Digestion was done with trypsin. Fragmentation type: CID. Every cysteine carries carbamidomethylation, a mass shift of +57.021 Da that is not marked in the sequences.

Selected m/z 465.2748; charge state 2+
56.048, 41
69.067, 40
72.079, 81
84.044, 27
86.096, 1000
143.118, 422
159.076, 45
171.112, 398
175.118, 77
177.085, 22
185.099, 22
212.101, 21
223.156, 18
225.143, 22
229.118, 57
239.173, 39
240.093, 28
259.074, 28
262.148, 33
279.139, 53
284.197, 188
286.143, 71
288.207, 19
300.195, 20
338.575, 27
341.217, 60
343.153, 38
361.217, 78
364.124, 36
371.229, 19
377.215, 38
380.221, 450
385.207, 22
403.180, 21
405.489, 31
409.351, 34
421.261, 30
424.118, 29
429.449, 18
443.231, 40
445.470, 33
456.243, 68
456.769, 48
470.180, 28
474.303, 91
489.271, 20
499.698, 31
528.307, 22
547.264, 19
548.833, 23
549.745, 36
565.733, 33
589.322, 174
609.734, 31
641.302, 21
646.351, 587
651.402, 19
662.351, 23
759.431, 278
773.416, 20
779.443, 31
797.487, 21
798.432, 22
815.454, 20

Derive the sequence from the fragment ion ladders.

Since the precursor at m/z 465.2748 has charge 2+, its neutral mass is 928.535 Da.

Starting from water plus a proton (19.018), the y series reads from the C-terminus:
y1 175.118: +156.100 = R
y2 262.148: +87.030 = S
y3 361.217: +99.069 = V
y4 474.303: +113.086 = L/I
y5 589.322: +115.019 = D
y6 646.351: +57.029 = G
y7 759.431: +113.080 = L/I
Intact peptide (MH+) less the final y ion: 170.11 = perhaps A + V, or G + L/I (order unknown)

b ladder (N-terminus first), start = proton (1.007):
b2 171.112: +170.105 = perhaps A + V, or G + L/I (order unknown)
b3 284.197: +113.085 = L/I
b4 341.217: +57.020 = G
b5 456.243: +115.026 = D

Putting the steps together: [170.105]LGDLVSR. This is not a full sequence. L stands for leucine or isoleucine, which have the same mass.

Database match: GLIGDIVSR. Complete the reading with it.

170.105 = GL (calculated 170.106)
Peptide mass: 928.534 Da (calculated).

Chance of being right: 99%
Fragment ions: [(86.096, "immonium L/I"), (646.351, "y6"), (380.221, "y7^2+"), (143.118, "a2"), (171.112, "b2"), (759.431, "y7"), (284.197, "b3"), (589.322, "y5"), (474.303, "y4"), (72.079, "immonium V"), (361.217, "y3"), (175.118, "y1"), (456.243, "b5"), (341.217, "b4"), (229.118, "internal-DI"), (262.148, "y2"), (385.207, "internal-GDIV")]